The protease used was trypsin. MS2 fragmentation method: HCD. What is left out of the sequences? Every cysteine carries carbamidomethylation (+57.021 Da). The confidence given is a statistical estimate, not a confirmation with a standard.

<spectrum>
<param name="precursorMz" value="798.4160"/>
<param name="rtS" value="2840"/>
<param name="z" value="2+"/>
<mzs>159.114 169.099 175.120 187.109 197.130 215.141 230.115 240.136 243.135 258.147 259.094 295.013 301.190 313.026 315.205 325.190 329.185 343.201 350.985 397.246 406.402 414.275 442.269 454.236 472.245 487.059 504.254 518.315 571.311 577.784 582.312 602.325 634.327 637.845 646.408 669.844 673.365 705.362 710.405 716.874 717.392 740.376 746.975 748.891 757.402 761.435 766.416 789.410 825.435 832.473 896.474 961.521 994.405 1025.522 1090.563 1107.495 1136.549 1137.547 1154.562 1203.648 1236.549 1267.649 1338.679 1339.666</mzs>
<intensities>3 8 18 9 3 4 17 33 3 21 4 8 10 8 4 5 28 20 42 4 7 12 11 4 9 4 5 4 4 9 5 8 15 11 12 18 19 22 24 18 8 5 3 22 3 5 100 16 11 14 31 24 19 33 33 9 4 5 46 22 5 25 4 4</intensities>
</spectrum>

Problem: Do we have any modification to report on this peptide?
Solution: Yes, this peptide has oxidation on M11.

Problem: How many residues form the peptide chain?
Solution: It contains 14 residues.

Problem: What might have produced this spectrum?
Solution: VSAALEEADKM[+15.9949]FLR
Confidence in the match: 0.99

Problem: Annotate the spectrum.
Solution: 766.416 -> precursor-64(2+) | 1154.562 -> y9 | 1090.563 -> y9-64 | 240.136 -> b3-18 | 1025.522 -> y8 | 896.474 -> y7 | 329.185 -> b4 | 1267.649 -> y10 | 961.521 -> y8-64 | 710.405 -> y5 | 1203.648 -> y10-64 | 705.362 -> y12(2+) | 258.147 -> b3 | 343.201 -> int SAAL | 673.365 -> y12-64(2+) | 669.844 -> y11(2+) | 175.120 -> y1 | 230.115 -> int SAA | 789.410 -> precursor-18(2+) | 634.327 -> y10(2+) | 832.473 -> y7-64 | 414.275 -> a5 | 646.408 -> y5-64 | 442.269 -> b5 | 825.435 -> y6 | 637.845 -> y11-64(2+) | 301.190 -> a4 | 577.784 -> y9(2+) | 187.109 -> b2 | 602.325 -> y10-64(2+) | 169.099 -> b2-18 | 504.254 -> y8-18(2+) | 761.435 -> y6-64 | 582.312 -> y4 | 1137.547 -> y9-18 isotope | 215.141 -> int LE-28 | 571.311 -> b6 | 1338.679 -> y11 | 518.315 -> y4-64 | 259.094 -> int EE | 1136.549 -> y9-18 | 159.114 -> a2 | 243.135 -> int LE

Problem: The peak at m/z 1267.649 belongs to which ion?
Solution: The ion y10 accounts for m/z 1267.649: the last 10 residues (LEEADKMFLR), charge 1+.

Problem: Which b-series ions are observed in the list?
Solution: b2, b3, b4, b5 and b6.